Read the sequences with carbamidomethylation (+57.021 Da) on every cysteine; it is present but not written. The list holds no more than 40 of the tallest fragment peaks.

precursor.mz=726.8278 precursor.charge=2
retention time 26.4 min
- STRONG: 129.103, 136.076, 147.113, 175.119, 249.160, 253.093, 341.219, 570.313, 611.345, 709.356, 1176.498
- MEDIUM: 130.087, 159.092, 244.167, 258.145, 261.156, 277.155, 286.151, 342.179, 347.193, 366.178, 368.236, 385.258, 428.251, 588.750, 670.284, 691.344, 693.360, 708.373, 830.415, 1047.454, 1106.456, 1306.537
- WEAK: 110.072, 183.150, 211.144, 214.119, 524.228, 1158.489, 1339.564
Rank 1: LYEGCPRDDAEK [99%]
Modifications: only the fixed ones; Chemical formula: C60H93N17O23S; Monoisotopic mass: 1451.6351 Da; Mass error: +4.1 ppm; Explained intensity: 42%; From protein: CUB_2 domain-containing protein (B0024.4, Q17420); Organism: Caenorhabditis elegans; Neutral mass: 1451.641 Da
Assigned peaks: y1-H2O (129.103), y1-NH3 (130.087), Y immonium (136.076), y1 (147.113), a2 (249.160), y2-H2O (258.145), b2 (277.155), y3 (347.193), y9^2 (524.228), y10^2 (588.750), y11^2 (670.284), y9 (1047.454), b9 (1106.456), y10-H2O (1158.489), y10 (1176.498), b11 (1306.537), y11 (1339.564)

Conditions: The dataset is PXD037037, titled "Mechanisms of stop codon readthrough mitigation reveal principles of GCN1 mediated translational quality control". The study's record names Caenorhabditis elegans and Homo sapiens. Enzyme: trypsin. Instrument: Q Exactive HF; fragmentation: HCD.